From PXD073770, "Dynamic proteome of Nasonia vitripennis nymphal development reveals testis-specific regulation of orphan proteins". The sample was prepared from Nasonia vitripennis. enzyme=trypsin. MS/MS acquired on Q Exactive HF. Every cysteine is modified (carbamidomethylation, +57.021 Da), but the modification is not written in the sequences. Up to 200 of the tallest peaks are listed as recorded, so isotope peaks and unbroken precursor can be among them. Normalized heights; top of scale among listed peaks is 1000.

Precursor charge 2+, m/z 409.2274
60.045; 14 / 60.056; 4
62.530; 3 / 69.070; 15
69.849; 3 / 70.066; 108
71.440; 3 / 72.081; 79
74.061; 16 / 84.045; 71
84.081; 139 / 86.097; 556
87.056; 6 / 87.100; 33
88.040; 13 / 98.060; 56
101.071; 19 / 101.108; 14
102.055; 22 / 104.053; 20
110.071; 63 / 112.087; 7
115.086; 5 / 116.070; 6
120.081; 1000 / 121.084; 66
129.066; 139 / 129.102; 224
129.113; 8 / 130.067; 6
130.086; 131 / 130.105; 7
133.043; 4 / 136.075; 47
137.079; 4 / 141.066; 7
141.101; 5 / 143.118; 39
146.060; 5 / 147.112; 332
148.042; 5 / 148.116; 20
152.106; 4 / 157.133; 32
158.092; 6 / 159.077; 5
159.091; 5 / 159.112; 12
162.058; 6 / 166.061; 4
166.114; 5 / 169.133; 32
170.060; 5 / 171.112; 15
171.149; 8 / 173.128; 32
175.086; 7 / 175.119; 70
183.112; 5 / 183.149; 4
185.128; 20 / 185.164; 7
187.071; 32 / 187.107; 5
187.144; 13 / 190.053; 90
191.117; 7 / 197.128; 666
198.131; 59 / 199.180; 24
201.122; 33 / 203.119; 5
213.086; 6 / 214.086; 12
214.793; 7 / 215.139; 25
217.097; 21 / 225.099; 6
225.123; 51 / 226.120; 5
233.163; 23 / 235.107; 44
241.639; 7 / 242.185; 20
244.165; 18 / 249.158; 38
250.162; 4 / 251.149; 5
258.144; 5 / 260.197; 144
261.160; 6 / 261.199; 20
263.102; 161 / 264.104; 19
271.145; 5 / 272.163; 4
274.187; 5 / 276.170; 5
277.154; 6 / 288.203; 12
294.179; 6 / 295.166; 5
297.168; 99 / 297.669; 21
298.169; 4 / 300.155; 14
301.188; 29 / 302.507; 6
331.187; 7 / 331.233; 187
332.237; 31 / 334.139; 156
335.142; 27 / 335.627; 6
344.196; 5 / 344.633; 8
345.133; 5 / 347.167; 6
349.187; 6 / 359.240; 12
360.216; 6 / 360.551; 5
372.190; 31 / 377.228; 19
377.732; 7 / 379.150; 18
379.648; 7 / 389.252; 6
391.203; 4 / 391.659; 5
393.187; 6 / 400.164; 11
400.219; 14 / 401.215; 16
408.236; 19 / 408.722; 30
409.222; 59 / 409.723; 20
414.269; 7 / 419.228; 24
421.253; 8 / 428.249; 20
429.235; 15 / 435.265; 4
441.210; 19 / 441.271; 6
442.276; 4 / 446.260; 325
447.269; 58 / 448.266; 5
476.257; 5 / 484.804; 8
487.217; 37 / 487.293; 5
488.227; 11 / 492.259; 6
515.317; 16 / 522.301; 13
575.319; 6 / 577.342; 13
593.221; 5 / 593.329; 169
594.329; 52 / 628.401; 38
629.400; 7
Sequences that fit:
  (ac)-M(ox)LTLGPK, high
Monoisotopic mass: 816.4415 Da | Precursor error: -1.6 ppm | Share of listed intensity explained: 27% | Bonds covered: 6 of 6 | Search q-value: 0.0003 | Protein match: SWI/SNF complex subunit SMARCC2 (A0A7M7H7W5) | Taxon: Nasonia vitripennis | Residues whose order the peaks leave open: none
Explained peaks: 147.112 [y1]; 244.165 [y2]; 301.188 [y3]; 414.269 [y4]; 515.317 [y5]; 628.401 [y6]; 190.053 [b1]; 129.102 [y1-H2O]; 130.086 [y1-NH3]; 249.158 [y5-H2O++]; 162.058 [a1]; 377.228 [precursor-CH4SO++]; 400.219 [precursor-H2O++]; 70.066 [imm. P]; 74.061 [imm. T]; 84.081 [imm. K-NH3]; 86.097 [imm. L/I]; 101.108 [imm. K]; 104.053 [imm. M]; 87.100 [imm. L/I isotope]; 148.116 [y1 isotope]; 377.732 [precursor-CH4SO++ isotope]; 629.400 [y6 isotope]